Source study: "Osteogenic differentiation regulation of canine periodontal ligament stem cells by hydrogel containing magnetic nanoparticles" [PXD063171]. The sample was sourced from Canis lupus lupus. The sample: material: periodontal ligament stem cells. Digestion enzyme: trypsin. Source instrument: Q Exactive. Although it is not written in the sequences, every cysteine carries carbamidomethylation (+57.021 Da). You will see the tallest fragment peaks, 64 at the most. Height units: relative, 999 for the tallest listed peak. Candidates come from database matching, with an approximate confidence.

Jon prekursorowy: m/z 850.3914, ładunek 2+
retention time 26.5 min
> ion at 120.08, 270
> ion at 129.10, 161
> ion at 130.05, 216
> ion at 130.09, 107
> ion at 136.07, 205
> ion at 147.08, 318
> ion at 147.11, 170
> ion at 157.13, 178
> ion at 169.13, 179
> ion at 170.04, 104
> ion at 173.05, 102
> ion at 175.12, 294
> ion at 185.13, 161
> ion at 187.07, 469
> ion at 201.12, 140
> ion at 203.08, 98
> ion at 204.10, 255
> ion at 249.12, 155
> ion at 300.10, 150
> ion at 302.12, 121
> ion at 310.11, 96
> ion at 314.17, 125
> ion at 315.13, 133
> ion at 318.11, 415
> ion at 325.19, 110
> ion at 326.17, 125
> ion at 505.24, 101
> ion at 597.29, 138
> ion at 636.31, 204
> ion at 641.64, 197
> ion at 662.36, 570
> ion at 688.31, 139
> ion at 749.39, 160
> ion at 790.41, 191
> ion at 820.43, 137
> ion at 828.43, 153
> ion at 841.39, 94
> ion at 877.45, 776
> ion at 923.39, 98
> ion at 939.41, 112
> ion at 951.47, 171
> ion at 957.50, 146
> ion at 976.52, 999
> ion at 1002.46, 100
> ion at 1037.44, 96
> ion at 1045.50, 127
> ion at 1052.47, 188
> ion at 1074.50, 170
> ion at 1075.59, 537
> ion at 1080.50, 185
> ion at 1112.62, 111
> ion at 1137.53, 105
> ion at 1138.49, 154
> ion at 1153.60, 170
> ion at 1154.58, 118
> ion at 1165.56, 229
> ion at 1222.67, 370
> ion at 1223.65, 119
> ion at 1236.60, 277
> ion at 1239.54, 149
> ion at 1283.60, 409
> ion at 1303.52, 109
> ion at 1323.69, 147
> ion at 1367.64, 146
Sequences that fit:
  EGMVPSSHNLLAMEGQ: very strong, 99%
Molecular formula: C70H114N20O25S2
Error: -1.3 ppm
Source protein: Tyrosine-protein phosphatase non-receptor type 9 (PTPN9, A0A8I3P9N4)
Taxon: Canis lupus
Neutral mass: 1698.768 Da
Annotated peaks: 130.05 y(1)-NH3, 147.08 y(1), 187.07 b(2), 204.10 y(2), 300.10 b(3)-H2O, 315.13 y(3)-H2O, 318.11 b(3), 636.31 int(PSSHNL), 841.39 prec-H2O++, 1052.47 b(10), 1165.56 b(11), 1236.60 b(12), 1283.60 y(12), 1367.64 b(13)
Probably mixed in: IAEFTTNLM[+15.9949]EEEEK/2 at m/z 850.39, with 147.11 y(1), 185.13 b(2), 314.17 b(3), 923.39 y(7), 1037.44 y(8), 1138.49 y(9), 1239.54 y(10)